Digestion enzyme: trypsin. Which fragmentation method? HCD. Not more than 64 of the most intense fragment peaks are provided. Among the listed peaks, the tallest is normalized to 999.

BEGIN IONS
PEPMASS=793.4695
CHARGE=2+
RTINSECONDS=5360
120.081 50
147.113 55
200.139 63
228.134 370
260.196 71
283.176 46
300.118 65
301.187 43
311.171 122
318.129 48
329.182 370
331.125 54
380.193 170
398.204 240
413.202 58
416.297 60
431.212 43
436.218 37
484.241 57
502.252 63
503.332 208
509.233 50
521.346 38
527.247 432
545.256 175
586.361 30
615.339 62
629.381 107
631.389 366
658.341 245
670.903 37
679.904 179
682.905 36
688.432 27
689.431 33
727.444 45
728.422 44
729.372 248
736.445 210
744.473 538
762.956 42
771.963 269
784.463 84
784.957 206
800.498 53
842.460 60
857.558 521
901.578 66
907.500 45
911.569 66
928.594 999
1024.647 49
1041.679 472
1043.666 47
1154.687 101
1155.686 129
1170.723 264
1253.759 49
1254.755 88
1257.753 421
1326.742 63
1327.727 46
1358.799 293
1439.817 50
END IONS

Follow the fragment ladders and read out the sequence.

The precursor appears at m/z 793.4695 with charge 2+; its neutral mass is 1584.924 Da.

With water plus a proton (19.018) as the starting point, the y ladder from the C-terminus reads:
y1 147.113: +128.095 = K
y2 260.196: +113.083 = L/I
y3 416.297: +156.101 = R
y4 503.332: +87.035 = S
y5 631.389: +128.057 = Q
y6 744.473: +113.084 = L/I
y7 857.558: +113.085 = L/I
y8 928.594: +71.036 = A
y9 1041.679: +113.085 = L/I
y10 1170.723: +129.044 = E
y11 1257.753: +87.030 = S
y12 1358.799: +101.046 = T
Last y ion to whole peptide (MH+): 227.13 = possibly A + R, or L/I + N, or Q + V (order not shown)

From a start of one proton (1.007), the b ions read from the N-terminal end:
b2 228.134: +227.127 = possibly A + R, or L/I + N, or Q + V (order not shown)
b3 329.182: +101.048 = T
b5 545.256: +216.074 = possibly D + T, or E + S (order not shown)
b6 658.341: +113.085 = L/I
b7 729.372: +71.031 = A
b8 842.460: +113.088 = L/I
b ion 1326.742: +484.282 = residues not identified by this step
b ion 1439.817: +113.075 = L/I
MH+ minus water minus the last b ion: 128.10 = K

Putting the steps together: [227.127]TSELALLQSRLK. This is not a full sequence. L stands for leucine or isoleucine, which have the same mass.

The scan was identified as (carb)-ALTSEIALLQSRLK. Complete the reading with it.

The gap of 227.127 is (carb)-AL, calculated 227.127.
The whole peptide comes to 1584.920 Da, against 1584.924 measured.

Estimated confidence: 0.99
Annotation: y1 at 147.113; a2 at 200.139; b2 at 228.134; y2 at 260.196; internal-TSE-H2O at 300.118; a3 at 301.187; b3-H2O at 311.171; internal-TSE at 318.129; b3 at 329.182; b4-H2O at 398.204; y3 at 416.297; internal-LTSE at 431.212; y4 at 503.332; y9++ at 521.346; b5-H2O at 527.247; b5 at 545.256; y11++ at 629.381; y5 at 631.389; b6 at 658.341; y12-H2O++ at 670.903; y12++ at 679.904; y6-NH3 at 727.444; b7 at 729.372; y13++ at 736.445; y6 at 744.473; p-H2O++ at 784.463; p-NH3++ at 784.957; b8 at 842.460; y7 at 857.558; y8-NH3 at 911.569; y8 at 928.594; y9-NH3 at 1024.647; y9 at 1041.679; y10 at 1170.723; y11 at 1257.753; b12 at 1326.742; y12 at 1358.799; b13 at 1439.817